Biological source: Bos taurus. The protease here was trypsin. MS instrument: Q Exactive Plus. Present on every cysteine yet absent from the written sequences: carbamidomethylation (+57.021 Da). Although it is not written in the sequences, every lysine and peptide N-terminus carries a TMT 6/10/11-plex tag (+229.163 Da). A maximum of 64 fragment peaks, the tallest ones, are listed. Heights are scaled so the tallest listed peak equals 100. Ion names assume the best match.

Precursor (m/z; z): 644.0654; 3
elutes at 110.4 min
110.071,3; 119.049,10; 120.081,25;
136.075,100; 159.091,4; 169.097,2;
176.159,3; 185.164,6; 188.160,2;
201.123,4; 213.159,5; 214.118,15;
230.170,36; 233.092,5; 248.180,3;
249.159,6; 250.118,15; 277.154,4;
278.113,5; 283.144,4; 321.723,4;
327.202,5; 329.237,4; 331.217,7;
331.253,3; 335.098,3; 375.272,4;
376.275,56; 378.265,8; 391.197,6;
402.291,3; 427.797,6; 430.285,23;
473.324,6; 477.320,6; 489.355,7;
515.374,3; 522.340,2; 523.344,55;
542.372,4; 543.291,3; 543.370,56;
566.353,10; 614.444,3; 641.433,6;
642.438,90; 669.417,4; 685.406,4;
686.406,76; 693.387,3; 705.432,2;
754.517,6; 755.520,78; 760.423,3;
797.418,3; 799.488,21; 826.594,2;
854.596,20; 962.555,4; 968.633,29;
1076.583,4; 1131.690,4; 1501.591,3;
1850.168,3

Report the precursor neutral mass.
M = (m/z − 1.00728) × 3 = 1929.174 Da.

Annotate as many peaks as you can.
Y immonium 136.075
b_4 642.438
b_5 755.520
y_3 686.406
b_3 543.370
y_1 376.275
y_2 523.344
cleaved tag 230.170
b_7 968.633
F immonium 120.081
b_2 430.285
y_4 799.488
b_6 854.596
int. NY-CO 250.118
int. VN 214.118
b_1 331.217
int. YI-CO 249.159
int. VL-CO 185.164
int. NYI 391.197
int. VL 213.159
int. NY 278.113
int. LVN 327.202
y_5 962.555
b_8 1131.690
int. YI 277.154
a_4 614.444
a_2 402.291
a_3 515.374
a_6 826.594

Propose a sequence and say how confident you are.
#1 TVLVLVNYIYFK | very high

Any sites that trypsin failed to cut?
No.

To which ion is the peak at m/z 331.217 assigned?
m/z 331.217 corresponds to b_1, i.e. the first residue (T), charge 1+.

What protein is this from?
Serpin A3-5 (SERPINA3-5, A2I7N1), residues 197 to 208; the same sequence is also encoded elsewhere (other genes: 1).